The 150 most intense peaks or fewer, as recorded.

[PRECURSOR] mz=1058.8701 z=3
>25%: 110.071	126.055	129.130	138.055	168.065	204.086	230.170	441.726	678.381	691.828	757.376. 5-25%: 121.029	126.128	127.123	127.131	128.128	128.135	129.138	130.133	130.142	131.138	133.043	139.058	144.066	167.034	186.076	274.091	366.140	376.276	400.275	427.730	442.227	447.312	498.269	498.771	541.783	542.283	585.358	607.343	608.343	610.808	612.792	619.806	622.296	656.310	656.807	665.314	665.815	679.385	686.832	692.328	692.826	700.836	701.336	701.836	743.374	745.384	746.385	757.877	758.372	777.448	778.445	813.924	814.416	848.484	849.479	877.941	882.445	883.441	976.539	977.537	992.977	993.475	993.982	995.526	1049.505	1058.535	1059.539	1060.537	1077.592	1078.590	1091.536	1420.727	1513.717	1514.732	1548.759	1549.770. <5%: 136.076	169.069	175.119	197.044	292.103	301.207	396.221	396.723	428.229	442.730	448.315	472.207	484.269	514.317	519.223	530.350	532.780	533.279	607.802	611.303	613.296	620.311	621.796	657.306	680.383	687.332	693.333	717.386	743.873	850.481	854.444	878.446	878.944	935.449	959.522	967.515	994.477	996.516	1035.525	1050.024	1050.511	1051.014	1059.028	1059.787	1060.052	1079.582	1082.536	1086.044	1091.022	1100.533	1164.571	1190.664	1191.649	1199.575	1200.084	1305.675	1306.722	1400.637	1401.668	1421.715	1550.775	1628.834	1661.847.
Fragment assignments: y1 376.276 | y2 447.312 | y3 607.343 | y4 678.381 | y5 777.448 | y6 848.484 | y7 976.539 | y8 1077.592 | y9 1190.664 | y11 1420.727 | y12 1548.759 | y13 1661.847 | b1 301.207 | b2 400.275 | b3 514.317 | b4 585.358 | b5 745.384 | b6 882.445 | b6(2+) 441.726 | b7 995.526 | b7(2+) 498.269 | b8(2+) 541.783 | b9(2+) 621.796 | b10(2+) 665.314 | b11 1400.637 | b11(2+) 700.836 | b12 1513.717 | b12(2+) 757.376 | b13(2+) 813.924 | b14(2+) 877.941 | b15(2+) 935.449 | b16(2+) 992.977 | b17(2+) 1049.505 | b20(2+) 1199.575 | y7-NH3 959.522 | b8-H2O(2+) 532.780 | b9-H2O(2+) 612.792 | b10-H2O(2+) 656.310 | b11-H2O(2+) 691.828 | b18-H2O(2+) 1091.022 | b18-NH3(2+) 1091.536 | a5 717.386 | a6 854.444 | imm. H 110.071 | imm. C(cam) 133.043 | tag ion 230.170 | tag reporter 126.128 | tag reporter 127.123 | tag reporter 127.131 | tag reporter 128.128 | tag reporter 128.135 | tag reporter 129.130 | tag reporter 129.138 | tag reporter 130.133 | tag reporter 130.142 | tag reporter 131.138 | b6(2+) 13C 442.227 | b6(2+) 13C2 442.730 | y2 13C 448.315 | b7(2+) 13C 498.771 | b8-H2O(2+) 13C 533.279 | b8(2+) 13C 542.283 | y3 13C 608.343 | b9-H2O(2+) 13C 613.296 | b9(2+) 13C 622.296 | b10-H2O(2+) 13C 656.807 | b10-H2O(2+) 13C2 657.306 | b10(2+) 13C 665.815 | y4 13C 679.385 | y4 13C2 680.383 | b11-H2O(2+) 13C 692.328 | b11-H2O(2+) 13C2 692.826 | b11-H2O(2+) 13C3 693.333 | b11(2+) 13C 701.336 | b11(2+) 13C2 701.836 | b5 13C 746.385 | b12(2+) 13C 757.877 | b12(2+) 13C2 758.372 | y5 13C 778.445 | b14(2+) 13C 878.446 | b14(2+) 13C2 878.944 | b6 13C 883.441 | y7 13C 977.537 | b16(2+) 13C 993.475 | b16(2+) 13C2 993.982 | b16(2+) 13C3 994.477 | y8 13C 1078.590 | b20(2+) 13C 1200.084 | b12 13C 1514.732 | y12 13C 1549.770 | y12 13C2 1550.775
Best match: (tmt)-AVNAC(cam)HISC(cam)SALLQDDITQAVAC(cam)AK(tmt)
Posterior probability: 0.99
Calculated monoisotopic mass: 3173.6037 Da | Explained intensity: 67% | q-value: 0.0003 | Precursor neutral mass: 3173.588 Da | Residues the ladder does not order: none

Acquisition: In terms of species, the sample is from Canis lupus familiaris. The proteins had been digested by trypsin. The mass spectrometer used for acquisition was Q Exactive Plus.